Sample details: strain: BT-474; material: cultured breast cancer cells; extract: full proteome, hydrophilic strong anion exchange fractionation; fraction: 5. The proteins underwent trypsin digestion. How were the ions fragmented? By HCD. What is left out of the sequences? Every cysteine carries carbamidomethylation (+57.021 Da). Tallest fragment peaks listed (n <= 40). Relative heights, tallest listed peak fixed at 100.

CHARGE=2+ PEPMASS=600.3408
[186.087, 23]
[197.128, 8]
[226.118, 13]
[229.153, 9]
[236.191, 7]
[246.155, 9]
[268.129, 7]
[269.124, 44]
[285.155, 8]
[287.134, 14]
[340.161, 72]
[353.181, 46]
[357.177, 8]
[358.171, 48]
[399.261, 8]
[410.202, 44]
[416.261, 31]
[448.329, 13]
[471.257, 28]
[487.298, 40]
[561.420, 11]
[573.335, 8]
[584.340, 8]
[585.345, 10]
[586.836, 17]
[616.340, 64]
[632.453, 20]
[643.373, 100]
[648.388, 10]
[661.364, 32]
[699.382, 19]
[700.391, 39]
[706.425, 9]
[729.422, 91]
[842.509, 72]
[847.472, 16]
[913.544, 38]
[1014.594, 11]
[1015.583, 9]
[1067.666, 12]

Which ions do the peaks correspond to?
246.155 y2; 416.261 y4; 487.298 y5; 616.340 y6; 729.422 y7; 842.509 y8; 913.544 y9; 1014.594 y10; 186.087 b2; 287.134 b3; 358.171 b4; 471.257 b5; 584.340 b6; 269.124 b3-H2O; 340.161 b4-H2O; 399.261 int TALL

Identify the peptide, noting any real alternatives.
(carb)-AATALLEAGLAR
ID confidence: 99%

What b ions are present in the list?
b2, b3, b4, b5 and b6.

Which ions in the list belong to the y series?
y2, y4, y5, y6, y7, y8, y9 and y10.